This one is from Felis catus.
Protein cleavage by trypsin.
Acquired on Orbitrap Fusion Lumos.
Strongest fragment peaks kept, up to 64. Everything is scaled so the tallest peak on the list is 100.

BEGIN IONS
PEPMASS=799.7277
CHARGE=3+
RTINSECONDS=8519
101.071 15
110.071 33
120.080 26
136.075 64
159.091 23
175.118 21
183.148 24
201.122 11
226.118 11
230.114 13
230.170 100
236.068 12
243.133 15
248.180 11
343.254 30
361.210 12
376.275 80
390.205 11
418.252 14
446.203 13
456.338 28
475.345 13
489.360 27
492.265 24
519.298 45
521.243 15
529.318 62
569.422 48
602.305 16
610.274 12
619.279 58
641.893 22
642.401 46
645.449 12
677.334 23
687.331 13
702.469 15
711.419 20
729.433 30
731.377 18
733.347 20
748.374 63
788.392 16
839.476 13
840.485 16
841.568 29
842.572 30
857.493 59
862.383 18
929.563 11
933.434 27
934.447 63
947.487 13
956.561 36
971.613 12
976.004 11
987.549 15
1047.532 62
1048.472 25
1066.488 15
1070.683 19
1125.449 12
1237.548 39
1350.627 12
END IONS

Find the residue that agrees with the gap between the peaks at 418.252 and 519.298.
That is a gap of 101.046, so it matches threonine (T) (residue mass 101.048).

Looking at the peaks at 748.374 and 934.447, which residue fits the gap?
The step is 186.073; tryptophan (W) has residue mass 186.079 and matches it.

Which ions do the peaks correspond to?
175.118  y1
390.205  y3
677.334  y5
748.374  y6
934.447  y7
1047.532  y8
418.252  b2
519.298  b3
731.377  b5
788.392  b6
1066.488  b8
1237.548  b10
1350.627  b11
933.434  b7-18
1048.472  b8-18
101.071  imm(Q)
136.075  imm(Y)
159.091  imm(W)
230.170  tag ion

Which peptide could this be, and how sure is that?
(+229.16)-TSTPN(+0.98)GYDNGIIWATWQSR (near certain)

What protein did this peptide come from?
Fibrinogen C-terminal domain-containing protein (FGG, A0ABI7YZQ5), residues 394 to 412.

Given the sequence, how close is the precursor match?
The expected m/z is 799.7273, making the error +0.5 ppm.

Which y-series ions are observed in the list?
y1, y3, y5, y6, y7 and y8.